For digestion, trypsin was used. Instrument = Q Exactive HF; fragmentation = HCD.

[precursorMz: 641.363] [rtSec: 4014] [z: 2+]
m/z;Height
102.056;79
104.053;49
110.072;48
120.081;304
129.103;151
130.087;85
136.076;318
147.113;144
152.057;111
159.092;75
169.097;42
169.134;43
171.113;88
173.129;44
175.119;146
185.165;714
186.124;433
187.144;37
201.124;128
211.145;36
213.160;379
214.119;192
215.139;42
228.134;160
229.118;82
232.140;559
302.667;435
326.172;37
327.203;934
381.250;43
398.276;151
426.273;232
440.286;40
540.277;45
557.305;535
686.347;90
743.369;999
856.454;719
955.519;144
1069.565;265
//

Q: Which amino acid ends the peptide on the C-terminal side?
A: Arginine, written R.

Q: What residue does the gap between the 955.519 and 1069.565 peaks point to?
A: The two peaks differ by 114.046; this matches asparagine (N), residue mass 114.043.

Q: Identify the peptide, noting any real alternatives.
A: VINVLGEPIDGR (99%)

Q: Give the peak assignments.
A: imm(E) 102.056, internal LG 171.113, y(1) 175.119, a(2) 185.165, internal NV-28 186.124, internal ID-28 201.124, internal PI 211.145, b(2) 213.160, internal NV 214.119, internal IN 228.134, internal ID 229.118, y(2) 232.140, internal PID 326.172, b(3) 327.203, a(4) 398.276, b(4) 426.273, internal INVL 440.286, y(5)-17 540.277, y(5) 557.305, y(6) 686.347, y(7) 743.369, y(8) 856.454, y(9) 955.519, y(10) 1069.565